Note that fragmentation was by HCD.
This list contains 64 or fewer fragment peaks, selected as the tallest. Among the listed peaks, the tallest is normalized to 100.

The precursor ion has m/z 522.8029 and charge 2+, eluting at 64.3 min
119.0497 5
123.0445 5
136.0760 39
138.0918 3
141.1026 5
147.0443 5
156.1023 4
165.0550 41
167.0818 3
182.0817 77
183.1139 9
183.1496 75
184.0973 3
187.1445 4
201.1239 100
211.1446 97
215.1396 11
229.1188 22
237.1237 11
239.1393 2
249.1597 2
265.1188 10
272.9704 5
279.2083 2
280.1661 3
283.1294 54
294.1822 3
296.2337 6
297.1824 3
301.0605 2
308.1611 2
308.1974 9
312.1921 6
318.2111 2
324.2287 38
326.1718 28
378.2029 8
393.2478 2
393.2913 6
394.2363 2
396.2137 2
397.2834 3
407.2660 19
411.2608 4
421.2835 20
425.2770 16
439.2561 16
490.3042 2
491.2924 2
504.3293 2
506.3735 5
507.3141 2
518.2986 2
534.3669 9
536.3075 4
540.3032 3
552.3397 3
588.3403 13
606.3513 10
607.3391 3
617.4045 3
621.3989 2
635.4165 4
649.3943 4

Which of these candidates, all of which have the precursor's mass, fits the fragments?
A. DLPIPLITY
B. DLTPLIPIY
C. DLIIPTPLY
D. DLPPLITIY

Which one? A, DLPIPLITY. Matched b and y ions stand at 9 for A, 3 for B, 3 for C and 6 for D.

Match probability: 0.99
Peak identities: a2 (201.1239); internal LP (211.1446); y1 (182.0817); internal LP-28 (183.1496); y2 (283.1294); Y immonium (136.0760); internal LPI (324.2287); b3 (326.1718); b2 (229.1188); internal LPIP (421.2835); internal PLIT (425.2770); b4 (439.2561); y5-18 (588.3403); internal IT (215.1396); y5 (606.3513); y2-18 (265.1188); internal PIP (308.1974); internal PIPLI (534.3669); y3-18 (378.2029); b6 (649.3943); internal IT-28 (187.1445); a4 (411.2608); internal PIPLIT (635.4165); b5 (536.3075); b3-18 (308.1611); a6 (621.3989); y3 (396.2137); y4-18 (491.2924); b5-18 (518.2986)